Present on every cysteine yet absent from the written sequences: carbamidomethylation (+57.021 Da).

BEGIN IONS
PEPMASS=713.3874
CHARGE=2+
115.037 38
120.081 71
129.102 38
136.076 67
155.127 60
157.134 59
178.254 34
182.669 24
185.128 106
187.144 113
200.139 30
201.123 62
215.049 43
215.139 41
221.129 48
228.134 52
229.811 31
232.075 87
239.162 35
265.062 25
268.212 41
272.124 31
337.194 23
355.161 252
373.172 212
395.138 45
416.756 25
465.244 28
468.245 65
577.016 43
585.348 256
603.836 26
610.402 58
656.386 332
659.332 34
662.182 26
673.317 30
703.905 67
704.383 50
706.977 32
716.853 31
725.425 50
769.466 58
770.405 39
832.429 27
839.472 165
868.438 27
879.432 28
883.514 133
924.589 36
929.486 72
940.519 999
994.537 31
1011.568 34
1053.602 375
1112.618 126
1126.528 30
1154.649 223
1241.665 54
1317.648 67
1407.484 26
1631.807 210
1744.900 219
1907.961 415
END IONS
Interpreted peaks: 155.127 [y1+ +K(+8)]; 268.212 [y2+ +L]; 610.402 [y6+]; 725.425 [y7+ +D]; 839.472 [y8+ +N]; 940.519 [y9+ +T]; 1053.602 [y10+ +I]; 1154.649 [y11+ +T]; 272.124 [b3+ +GDV]; 373.172 [b4+ +T]; 355.161 [b4-H2O+]; 468.245 [b5-H2O+]; 704.383 [parent-H2O++]; 187.144 [internal-TI-CO]; 201.123 [internal-VT]; 215.139 [internal-TI]
Best hit: GDVTITNDGATILK(+8) (0.99)
Calculated mass: 1424.7602 Da

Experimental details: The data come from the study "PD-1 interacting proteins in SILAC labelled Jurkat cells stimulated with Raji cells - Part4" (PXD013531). Sample from Homo sapiens. Jurkat-PD-1-OST cells mixed with SILAC heavy (Lys8/Arg10) Raji cells plus SEE, lysed in n-dodecyl-β-maltoside, Strep-Tactin affinity purification, trypsin digestion; Orbitrap Fusion Lumos HCD data-dependent acquisition. The sample: strain: Jurkat T cells with heavy-labelled Raji B cells; material: PD-1-OST affinity-purified complexes from cell lysate; extract: Strep-Tactin affinity purification. Proteins were subjected to digestion with trypsin. Instrument used: Orbitrap Fusion Lumos. Fragment peaks have been charge-reduced to 1+ wherever their charge could be determined.